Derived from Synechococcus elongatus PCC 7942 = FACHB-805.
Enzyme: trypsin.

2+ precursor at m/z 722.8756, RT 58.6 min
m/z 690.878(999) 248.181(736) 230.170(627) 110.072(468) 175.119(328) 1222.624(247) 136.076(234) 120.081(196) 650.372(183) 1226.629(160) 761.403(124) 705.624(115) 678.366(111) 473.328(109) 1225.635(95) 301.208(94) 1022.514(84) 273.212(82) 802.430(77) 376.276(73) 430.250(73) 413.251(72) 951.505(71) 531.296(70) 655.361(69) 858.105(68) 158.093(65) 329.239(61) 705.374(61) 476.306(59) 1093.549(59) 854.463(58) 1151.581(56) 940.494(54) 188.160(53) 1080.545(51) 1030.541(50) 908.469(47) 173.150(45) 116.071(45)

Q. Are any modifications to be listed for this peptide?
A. Yes, specifically a TMT 6/10/11-plex tag on the N-terminus and oxidation on M5.

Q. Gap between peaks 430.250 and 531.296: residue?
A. The spacing comes out at 101.046. That corresponds to threonine (T), residue mass 101.048.

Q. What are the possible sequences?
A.
- (+229.16)-AETFM(+15.99)FNALR - 0.99

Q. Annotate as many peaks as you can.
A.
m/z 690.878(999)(precursor-CH4SO++) 248.181(736)(?) 230.170(627)(intact tag) 110.072(468)(?) 175.119(328)(y(1)+) 1222.624(247)(?) 136.076(234)(?) 120.081(196)(imm. F) 650.372(183)(a(4)+) 1226.629(160)(?) 761.403(124)(b(5)-CH4SO+) 705.624(115)(?) 678.366(111)(b(4)+) 473.328(109)(?) 1225.635(95)(?) 301.208(94)(b(1)+) 1022.514(84)(b(7)-CH4SO+) 273.212(82)(a(1)+) 802.430(77)(?) 376.276(73)(?) 430.250(73)(b(2)+) 413.251(72)(?) 951.505(71)(y(8)-CH4SO+) 531.296(70)(b(3)+) 655.361(69)(?) 858.105(68)(?) 158.093(65)(y(1)-NH3+) 329.239(61)(?) 705.374(61)(?) 476.306(59)(?) 1093.549(59)(b(8)-CH4SO+) 854.463(58)(?) 1151.581(56)(?) 940.494(54)(?) 188.160(53)(?) 1080.545(51)(y(9)-CH4SO+) 1030.541(50)(?) 908.469(47)(b(6)-CH4SO+) 173.150(45)(?) 116.071(45)(?)

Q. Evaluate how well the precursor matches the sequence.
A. The calculated value is m/z 722.8764, and the resulting error is -1.2 ppm.

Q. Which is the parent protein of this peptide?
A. Pyruvate/2-oxoglutarate dehydrogenase complex dehydrogenase (E1) component (Synpcc7942_0143, Q31RZ4), residues 2 to 11; the same sequence is also encoded elsewhere (other genes: 1).

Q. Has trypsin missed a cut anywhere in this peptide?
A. The peptide contains none.